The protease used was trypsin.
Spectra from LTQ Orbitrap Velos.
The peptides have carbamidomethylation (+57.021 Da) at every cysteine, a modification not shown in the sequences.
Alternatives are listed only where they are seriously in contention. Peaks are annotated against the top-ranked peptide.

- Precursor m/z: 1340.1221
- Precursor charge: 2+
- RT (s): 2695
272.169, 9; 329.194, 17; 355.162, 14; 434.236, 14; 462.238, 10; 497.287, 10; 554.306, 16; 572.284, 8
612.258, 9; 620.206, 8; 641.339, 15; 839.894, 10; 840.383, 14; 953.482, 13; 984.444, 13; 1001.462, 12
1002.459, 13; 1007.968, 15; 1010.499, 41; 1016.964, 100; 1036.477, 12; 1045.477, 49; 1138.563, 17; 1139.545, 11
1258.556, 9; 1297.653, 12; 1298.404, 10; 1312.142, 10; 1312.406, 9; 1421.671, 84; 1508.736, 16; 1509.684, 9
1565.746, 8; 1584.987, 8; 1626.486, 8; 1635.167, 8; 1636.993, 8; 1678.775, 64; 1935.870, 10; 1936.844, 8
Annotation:
* 272.169 = y2
* 329.194 = y3
* 355.162 = internal PP(ox)GS
* 462.238 = b5
* 497.287 = y5
* 554.306 = y6
* 572.284 = b6-H2O
* 641.339 = y7
* 839.894 = y19^2
* 840.383 = b9-NH3
* 953.482 = y11
* 984.444 = b11-NH3
* 1001.462 = b11
* 1002.459 = b11+i
* 1007.968 = y23-H2O^2
* 1010.499 = y12
* 1016.964 = y23^2
* 1036.477 = y24-H2O^2
* 1045.477 = y24^2
* 1138.563 = y13
* 1258.556 = b14
* 1421.671 = y16
* 1508.736 = y17
* 1565.746 = y18
* 1678.775 = y19
* 1935.870 = y22
Proposed peptides:
  GFSGLQGPP(ox)GSP(ox)GSPGEQGPSGASGPAGPR, 70%